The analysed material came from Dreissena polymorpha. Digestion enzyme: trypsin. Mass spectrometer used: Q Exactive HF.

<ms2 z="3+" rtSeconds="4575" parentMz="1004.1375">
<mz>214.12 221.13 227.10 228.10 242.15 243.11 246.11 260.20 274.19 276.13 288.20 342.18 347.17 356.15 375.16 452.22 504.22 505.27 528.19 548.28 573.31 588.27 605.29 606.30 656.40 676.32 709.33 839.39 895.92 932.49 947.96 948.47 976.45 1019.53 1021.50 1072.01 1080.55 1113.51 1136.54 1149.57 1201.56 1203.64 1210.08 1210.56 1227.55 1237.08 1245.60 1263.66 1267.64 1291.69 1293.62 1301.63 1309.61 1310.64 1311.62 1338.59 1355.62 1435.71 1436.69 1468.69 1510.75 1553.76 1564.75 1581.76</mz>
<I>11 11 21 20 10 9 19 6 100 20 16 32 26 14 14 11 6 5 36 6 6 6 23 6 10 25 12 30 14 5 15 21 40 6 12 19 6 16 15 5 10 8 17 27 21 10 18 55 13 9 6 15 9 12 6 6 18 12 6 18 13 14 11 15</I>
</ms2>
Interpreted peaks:
274.19: y2
605.29: y5
676.32: y6
839.39: y7
976.45: y8
1113.51: y9
1227.55: y10
1355.62: y11
1468.69: y12
1581.76: y13
947.96: y16^2
1021.50: y17^2
1072.01: y18^2
1136.54: y19^2
1210.08: y20^2
1245.60: y21^2
1309.61: y22^2
246.11: b3
1311.62: b23^2
588.27: y5-17
1338.59: y11-17
1564.75: y13-17
1201.56: y20-17^2
1237.08: y21-17^2
228.10: b3-18
375.16: b4-18
504.22: b5-17
242.15: int. QL
243.11: int. QN
276.13: int. FQ
347.17: int. FQA
Proposed peptides:
1. SGTFQAFETFGQQLLQNHHYASEDVR, 99%
PTMs: none
Chemical formula: C133H192N38O43
Calculated monoisotopic mass: 3009.4005 Da
Cleavages seen: 19 of 25
Residues the ladder does not order: S1-T3, G11-Q13, S22-E23, V25-R26